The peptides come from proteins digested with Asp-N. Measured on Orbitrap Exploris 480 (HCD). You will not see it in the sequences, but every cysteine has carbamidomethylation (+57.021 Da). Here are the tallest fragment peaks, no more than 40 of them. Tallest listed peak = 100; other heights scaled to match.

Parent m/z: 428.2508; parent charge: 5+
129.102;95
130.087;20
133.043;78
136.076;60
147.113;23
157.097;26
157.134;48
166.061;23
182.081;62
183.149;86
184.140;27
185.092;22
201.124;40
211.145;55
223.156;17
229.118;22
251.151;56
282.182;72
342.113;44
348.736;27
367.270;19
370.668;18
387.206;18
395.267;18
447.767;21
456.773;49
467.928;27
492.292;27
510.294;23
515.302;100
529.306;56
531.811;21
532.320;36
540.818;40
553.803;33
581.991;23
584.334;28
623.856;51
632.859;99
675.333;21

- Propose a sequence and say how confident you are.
  PLAIDLLHPSPASEKRKHK
Probability: 0.99
Runners-up: none in contention

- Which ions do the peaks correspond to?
  129.102 = y1-H2O; 130.087 = y1-NH3; 147.113 = y1; 157.097 = int PS-CO; 183.149 = a2; 185.092 = int PS; 201.124 = int ID-CO; 211.145 = b2; 223.156 = int LH-CO; 229.118 = int ID; 251.151 = int LH; 282.182 = b3; 348.736 = y5²⁺; 367.270 = a4; 395.267 = b4; 447.767 = y7-H2O²⁺; 456.773 = y7²⁺; 467.928 = y12³⁺; 492.292 = y8²⁺; 510.294 = b5; 529.306 = b10²⁺; 531.811 = y9-H2O²⁺; 540.818 = y9²⁺; 584.334 = y10²⁺; 623.856 = y11-H2O²⁺; 632.859 = y11²⁺

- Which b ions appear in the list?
  b2, b3, b4, b5 and b10.